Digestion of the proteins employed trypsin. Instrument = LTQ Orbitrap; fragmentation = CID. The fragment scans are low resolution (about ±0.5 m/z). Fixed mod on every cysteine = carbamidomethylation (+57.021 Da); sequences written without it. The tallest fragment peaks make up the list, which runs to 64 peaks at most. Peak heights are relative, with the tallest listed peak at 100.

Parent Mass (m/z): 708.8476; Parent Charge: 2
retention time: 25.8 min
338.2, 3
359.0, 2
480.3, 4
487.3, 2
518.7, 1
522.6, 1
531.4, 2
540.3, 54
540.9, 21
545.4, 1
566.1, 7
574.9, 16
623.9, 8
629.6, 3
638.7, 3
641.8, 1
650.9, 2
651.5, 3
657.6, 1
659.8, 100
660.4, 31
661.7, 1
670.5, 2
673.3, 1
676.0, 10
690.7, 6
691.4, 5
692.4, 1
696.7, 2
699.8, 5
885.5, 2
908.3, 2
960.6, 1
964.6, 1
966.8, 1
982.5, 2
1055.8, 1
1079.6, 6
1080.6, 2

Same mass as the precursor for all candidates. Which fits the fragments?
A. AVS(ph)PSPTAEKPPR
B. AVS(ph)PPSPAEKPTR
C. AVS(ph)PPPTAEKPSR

C. Compare the matched b and y ions: 7 for A, 8 for B and 10 for C.

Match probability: 0.99
Annotation:
338.2  b3+
487.3  y4+
531.4  b6-H3PO4+
540.3  y10++
574.9  y11-H3PO4++
623.9  y11++
659.8  p-H3PO4++
699.8  p-H2O++
960.6  b10-H3PO4+
1079.6  y10+
1080.6  y10+ 13C